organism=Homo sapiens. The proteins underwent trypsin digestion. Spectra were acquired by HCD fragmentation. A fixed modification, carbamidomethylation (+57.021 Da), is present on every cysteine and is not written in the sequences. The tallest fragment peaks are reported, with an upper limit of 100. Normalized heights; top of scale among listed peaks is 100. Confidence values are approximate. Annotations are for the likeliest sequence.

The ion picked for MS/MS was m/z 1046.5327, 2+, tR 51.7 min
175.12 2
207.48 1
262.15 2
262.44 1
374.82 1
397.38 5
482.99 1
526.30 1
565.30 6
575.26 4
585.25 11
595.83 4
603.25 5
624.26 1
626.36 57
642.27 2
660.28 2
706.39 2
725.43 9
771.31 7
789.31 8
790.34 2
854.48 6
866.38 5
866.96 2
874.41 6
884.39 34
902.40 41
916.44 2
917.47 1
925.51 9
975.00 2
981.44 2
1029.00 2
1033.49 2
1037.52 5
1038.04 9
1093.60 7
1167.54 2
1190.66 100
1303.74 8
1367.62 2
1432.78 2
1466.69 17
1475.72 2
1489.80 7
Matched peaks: y1 (175.12), y2 (262.15), internal PPAAEV (565.30), a7 (575.26), b7-H2O (585.25), y12++ (595.83), b7 (603.25), y6 (626.36), b8-H2O (642.27), b8 (660.28), y7 (725.43), b9-H2O (771.31), b9 (789.31), y8 (854.48), y17++ (866.96), a10 (874.41), b10-H2O (884.39), b10 (902.40), y18++ (917.47), y9 (925.51), b11-H2O (981.44), prec-H2O++ (1037.52), y11 (1093.60), b13 (1167.54), y12 (1190.66), y13 (1303.74), b15 (1367.62), y14 (1432.78), b16 (1466.69), y15 (1489.80)
Sequences that fit:
#1 SGGGTGWGELPPAAEVPGPLSR (confidence 99%)
Molecular formula: C92H142N26O30 | Calculated mass: 2091.0385 Da | Precursor error: +5.9 ppm | From protein: Coiled-coil domain-containing protein 120 (CCDC120, Q96HB5) | Position in protein: 456-477